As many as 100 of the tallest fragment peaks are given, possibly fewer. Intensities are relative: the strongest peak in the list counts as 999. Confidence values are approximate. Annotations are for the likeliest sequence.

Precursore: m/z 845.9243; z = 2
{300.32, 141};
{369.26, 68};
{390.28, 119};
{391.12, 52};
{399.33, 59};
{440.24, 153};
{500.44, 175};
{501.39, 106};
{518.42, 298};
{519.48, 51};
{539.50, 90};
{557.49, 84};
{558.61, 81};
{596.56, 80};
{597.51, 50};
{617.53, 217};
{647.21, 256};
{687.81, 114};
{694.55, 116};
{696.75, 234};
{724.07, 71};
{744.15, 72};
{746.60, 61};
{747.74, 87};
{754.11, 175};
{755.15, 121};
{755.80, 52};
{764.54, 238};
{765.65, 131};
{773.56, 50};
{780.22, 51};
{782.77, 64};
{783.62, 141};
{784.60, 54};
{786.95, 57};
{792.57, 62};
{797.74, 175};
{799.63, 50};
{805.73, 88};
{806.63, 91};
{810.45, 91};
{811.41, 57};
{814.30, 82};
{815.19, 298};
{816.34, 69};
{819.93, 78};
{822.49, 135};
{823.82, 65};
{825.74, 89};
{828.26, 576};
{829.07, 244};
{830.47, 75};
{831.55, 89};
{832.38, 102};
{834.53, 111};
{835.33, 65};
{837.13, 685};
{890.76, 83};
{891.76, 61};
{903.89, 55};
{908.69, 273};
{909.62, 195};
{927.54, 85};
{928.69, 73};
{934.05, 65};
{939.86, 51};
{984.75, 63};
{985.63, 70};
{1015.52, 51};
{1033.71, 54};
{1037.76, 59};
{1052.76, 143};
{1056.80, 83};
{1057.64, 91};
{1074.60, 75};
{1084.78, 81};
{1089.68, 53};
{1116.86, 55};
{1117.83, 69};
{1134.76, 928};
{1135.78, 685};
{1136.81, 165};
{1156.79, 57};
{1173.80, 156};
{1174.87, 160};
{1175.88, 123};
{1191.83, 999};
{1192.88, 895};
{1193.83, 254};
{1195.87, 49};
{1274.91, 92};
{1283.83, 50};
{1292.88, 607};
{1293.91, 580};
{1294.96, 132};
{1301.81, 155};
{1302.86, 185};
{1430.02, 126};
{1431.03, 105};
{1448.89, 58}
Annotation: 390.28 = y_4, 518.42 = y_5, 617.53 = y_6, 764.54 = y_7, 908.69 = y_9, 1037.76 = y_10, 1134.76 = y_11, 1191.83 = y_12, 596.56 = y_12 2+, 1292.88 = y_13, 647.21 = y_13 2+, 696.75 = y_14 2+, 754.11 = y_15 2+, 300.32 = b_3, 399.33 = b_4, 500.44 = b_5, 557.49 = b_6, 783.62 = b_8, 927.54 = b_10, 1074.60 = b_11, 1173.80 = b_12, 1301.81 = b_13, 1430.02 = b_15, 746.60 = y_7-H2O, 1116.86 = y_11-H2O, 539.50 = b_6-H2O, 822.49 = b_9-H2O, 1283.83 = b_13-H2O, 837.13 = prec-H2O 2+, 765.65 = y_7 M+1, 784.60 = b_8 M+1, 1135.78 = y_11 M+1, 1192.88 = y_12 M+1, 1293.91 = y_13 M+1, 1431.03 = b_15 M+1
Assignment: ALDVTGPEGSFVQGASR (99%)
Modifications: none
Monoisotopic mass: 1689.8322 Da
Share of listed intensity explained: 58%
Backbone bonds with an ion: 12 of 16
Taxon: Selaginella moellendorffii
Neutral mass: 1689.834 Da

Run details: Species sampled: Selaginella moellendorffii. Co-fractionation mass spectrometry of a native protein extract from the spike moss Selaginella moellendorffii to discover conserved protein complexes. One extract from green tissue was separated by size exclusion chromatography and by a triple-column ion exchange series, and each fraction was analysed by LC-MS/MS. Experimental condition: run type: fraction series; material: green tissue; extract: native protein extract, size exclusion chromatography; fraction: SEC fraction 30. Protein cleavage by trypsin. Tandem mass spectra were obtained on Orbitrap Fusion Lumos. Fragment tolerance: 0.5 m/z.